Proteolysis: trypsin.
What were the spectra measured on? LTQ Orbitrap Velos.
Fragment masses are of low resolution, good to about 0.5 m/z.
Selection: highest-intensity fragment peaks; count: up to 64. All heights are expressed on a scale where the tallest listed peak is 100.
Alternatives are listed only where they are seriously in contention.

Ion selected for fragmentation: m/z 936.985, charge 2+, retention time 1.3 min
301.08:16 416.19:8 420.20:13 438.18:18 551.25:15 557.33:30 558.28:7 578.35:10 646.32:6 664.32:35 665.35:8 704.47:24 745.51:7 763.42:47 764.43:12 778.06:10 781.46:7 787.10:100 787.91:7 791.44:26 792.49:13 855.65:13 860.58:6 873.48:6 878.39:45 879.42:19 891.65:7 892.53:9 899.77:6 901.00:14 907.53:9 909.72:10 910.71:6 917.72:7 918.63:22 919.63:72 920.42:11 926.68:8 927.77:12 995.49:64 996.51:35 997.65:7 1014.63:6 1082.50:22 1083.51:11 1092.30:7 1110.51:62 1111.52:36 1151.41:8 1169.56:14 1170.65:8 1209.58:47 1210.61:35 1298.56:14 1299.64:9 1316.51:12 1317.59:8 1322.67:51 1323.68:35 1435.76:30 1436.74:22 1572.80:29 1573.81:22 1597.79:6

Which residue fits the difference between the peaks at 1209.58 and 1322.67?
For a gap of 113.09, the match is leucine or isoleucine (L/I), with residue mass 113.08.

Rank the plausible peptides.
YHHLLVDGFSFPAITR, probability 99%

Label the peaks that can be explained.
301.08 [b2+], 420.20 [b3-H2O+], 438.18 [b3+], 551.25 [b4+], 557.33 [y5+], 558.28 [y5+ isotope], 646.32 [b5-H2O+], 664.32 [b5+], 665.35 [b5+ isotope], 704.47 [y6+], 745.51 [b6-H2O+], 763.42 [b6+], 764.43 [b6+ isotope], 778.06 [y14-H2O++], 787.10 [y14++], 791.44 [y7+], 792.49 [y7+ isotope], 855.65 [y15++], 860.58 [b7-H2O+], 878.39 [b7+], 879.42 [b7+ isotope], 927.77 [precursor-H2O++], 995.49 [y9+], 996.51 [y9+ isotope], 1082.50 [b9+], 1083.51 [b9+ isotope], 1110.51 [y10+], 1111.52 [y10+ isotope], 1151.41 [b10-H2O+], 1169.56 [b10+], 1170.65 [b10+ isotope], 1209.58 [y11+], 1210.61 [y11+ isotope], 1298.56 [b11-H2O+], 1299.64 [b11-H2O+ isotope], 1316.51 [b11+], 1317.59 [b11+ isotope], 1322.67 [y12+], 1323.68 [y12+ isotope], 1435.76 [y13+], 1436.74 [y13+ isotope], 1572.80 [y14+], 1573.81 [y14+ isotope], 1597.79 [b14+]

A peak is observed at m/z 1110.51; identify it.
The identity of the m/z 1110.51 peak is y10+: the last 10 residues (DGFSFPAITR), charge 1+.

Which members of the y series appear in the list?
y5, y6, y7, y9, y10, y11, y12, y13, y14 and y15.